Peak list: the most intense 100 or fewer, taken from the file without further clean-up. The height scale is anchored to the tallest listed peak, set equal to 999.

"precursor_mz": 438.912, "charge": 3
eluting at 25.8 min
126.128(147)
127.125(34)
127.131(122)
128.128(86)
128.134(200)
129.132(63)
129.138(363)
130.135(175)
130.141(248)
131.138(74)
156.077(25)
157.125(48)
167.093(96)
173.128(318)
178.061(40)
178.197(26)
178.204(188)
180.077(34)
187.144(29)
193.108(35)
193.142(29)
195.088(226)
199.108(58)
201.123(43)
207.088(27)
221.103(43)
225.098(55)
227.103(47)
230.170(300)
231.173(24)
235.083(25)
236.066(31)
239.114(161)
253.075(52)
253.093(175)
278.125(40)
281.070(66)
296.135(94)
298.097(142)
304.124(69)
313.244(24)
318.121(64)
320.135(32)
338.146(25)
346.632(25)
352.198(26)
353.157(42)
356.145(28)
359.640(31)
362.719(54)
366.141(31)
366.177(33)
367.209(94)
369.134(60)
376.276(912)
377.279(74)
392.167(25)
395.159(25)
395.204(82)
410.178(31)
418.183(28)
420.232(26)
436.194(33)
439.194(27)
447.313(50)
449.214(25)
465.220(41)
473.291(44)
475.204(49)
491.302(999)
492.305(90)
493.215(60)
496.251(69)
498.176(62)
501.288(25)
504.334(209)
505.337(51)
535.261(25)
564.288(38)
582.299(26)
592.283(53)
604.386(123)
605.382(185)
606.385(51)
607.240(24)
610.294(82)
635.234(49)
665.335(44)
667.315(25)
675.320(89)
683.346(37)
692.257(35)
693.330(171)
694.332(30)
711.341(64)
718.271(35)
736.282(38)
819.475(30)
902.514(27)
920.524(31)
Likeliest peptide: SLGHTGGTLDK(tmt)
P(correct): 0.99
Explained intensity: 66% | Protein match: Thymidine phosphorylase (Tymp, Q99N42) | Protein positions: 133-143 | Residues whose order the peaks leave open: S1-L2, G3-H4
Fragment annotation: 126.13 tag reporter; 127.13 tag reporter; 127.13 tag reporter; 128.13 tag reporter; 128.13 tag reporter; 129.13 tag reporter; 129.14 tag reporter; 130.14 tag reporter; 130.14 tag reporter; 131.14 tag reporter; 167.09 internal-GH-CO; 173.13 a2+; 195.09 internal-GH; 201.12 b2+; 221.10 internal-HT-H2O; 230.17 cleaved tag; 231.17 cleaved tag M+1; 239.11 internal-HT; 278.13 internal-GHT-H2O; 296.14 internal-GHT; 353.16 internal-GHTG; 367.21 a4+; 376.28 y1+; 377.28 y1+ M+1; 395.20 b4+; 473.29 y2-H2O+; 491.30 y2+; 492.31 y2+ M+1; 496.25 b5+; 535.26 b6-H2O+; 582.30 a7+; 592.28 b7-H2O+; 604.39 y3+; 610.29 b7+; 683.35 a8+; 693.33 b8-H2O+; 694.33 b8-H2O+ M+1; 711.34 b8+; 819.48 y6+; 902.51 y7-H2O+; 920.52 y7+

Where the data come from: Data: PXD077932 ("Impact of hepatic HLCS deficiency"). Species: Mus musculus. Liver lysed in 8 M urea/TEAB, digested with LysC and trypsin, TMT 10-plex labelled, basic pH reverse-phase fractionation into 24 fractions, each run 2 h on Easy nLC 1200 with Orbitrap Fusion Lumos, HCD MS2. Sample conditions: run type: fraction series; material: liver; genotype: Hlcs floxed; time: 24 h fasted; tmt mix: eGFP-injected control and iCre-injected Hlcs liver knockout; fraction: 23. Protease: trypsin. Mass spectrometer Orbitrap Fusion Lumos, fragmentation HCD.